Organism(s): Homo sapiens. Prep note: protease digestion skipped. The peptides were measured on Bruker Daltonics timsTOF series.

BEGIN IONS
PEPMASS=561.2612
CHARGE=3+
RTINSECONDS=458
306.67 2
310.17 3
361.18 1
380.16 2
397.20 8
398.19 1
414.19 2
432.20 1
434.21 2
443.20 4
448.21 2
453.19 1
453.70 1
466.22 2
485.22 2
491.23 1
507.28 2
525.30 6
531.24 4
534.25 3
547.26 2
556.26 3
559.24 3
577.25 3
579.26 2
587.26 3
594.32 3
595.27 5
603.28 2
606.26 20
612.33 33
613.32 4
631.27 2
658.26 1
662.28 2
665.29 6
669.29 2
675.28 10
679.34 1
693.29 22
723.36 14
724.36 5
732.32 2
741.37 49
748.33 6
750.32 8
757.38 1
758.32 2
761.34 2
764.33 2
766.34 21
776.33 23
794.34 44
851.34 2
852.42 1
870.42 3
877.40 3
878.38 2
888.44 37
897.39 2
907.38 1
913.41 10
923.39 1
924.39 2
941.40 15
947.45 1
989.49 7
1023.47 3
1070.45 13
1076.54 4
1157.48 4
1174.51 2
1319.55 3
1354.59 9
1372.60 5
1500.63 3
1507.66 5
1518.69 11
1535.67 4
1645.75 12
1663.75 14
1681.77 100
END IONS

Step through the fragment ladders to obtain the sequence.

The neutral mass of the precursor (m/z 561.2612, 3+) is 1680.762 Da.

y fragments, read from the C-terminus, starting with one water and one proton (19.018):
y2 310.17: +291.15 = a gap that may be K + Y (this step gives no order)
y3 397.20: +87.03 = S
y4 525.30: +128.10 = K
y5 612.33: +87.03 = S
y6 741.37: +129.04 = E
y7 888.44: +147.07 = F
y8 989.49: +101.05 = T
y9 1076.54: +87.05 = S
Subtract the last y ion from the whole peptide (MH+): 605.23 = a gap of unknown composition

Beginning at a proton (1.007), read the b ions from the N-terminus:
b(n) 434.21: +433.20 = a gap of unknown composition
b(n) 491.23: +57.02 = G
b(n) 606.26: +115.03 = D
b(n) 693.29: +87.03 = S
b(n) 794.34: +101.05 = T
b(n) 941.40: +147.06 = F
b(n) 1070.45: +129.05 = E
b(n) 1157.48: +87.03 = S
b(n) 1372.60: +215.12 = a gap that may be K + S (this step gives no order)
b(n) 1535.67: +163.07 = Y
From the final b ion to the whole peptide (MH+ minus water): 128.09 = K

From these steps alone: [433.20]GDSTFESKSYK.

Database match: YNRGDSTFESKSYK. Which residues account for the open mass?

433.20 Da is YNR, whose residues add up to 433.207.
Whole peptide: calculated 1680.774 Da, measured 1680.762.

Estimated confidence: 99%
Fragment ions:
310.17 y2
397.20 y3
525.30 y4
612.33 y5
306.67 y5^2+
741.37 y6
888.44 y7
989.49 y8
1076.54 y9
1518.69 y13
434.21 b3
491.23 b4
606.26 b5
693.29 b6
794.34 b7
941.40 b8
1070.45 b9
1157.48 b10
1372.60 b12
1535.67 b13
507.28 y4-H2O
594.32 y5-H2O
723.36 y6-H2O
724.36 y6-NH3
870.42 y7-H2O
1174.51 y10-NH3
587.26 y10-H2O^2+
675.28 b6-H2O
776.33 b7-H2O
923.39 b8-H2O
924.39 b8-NH3
1354.59 b12-H2O
665.29 a6
766.34 a7
913.41 a8
1507.66 a13
1681.77 precursor
432.20 internal ESKS
443.20 internal NRGD
466.22 internal SKSY
613.32 y5 isotope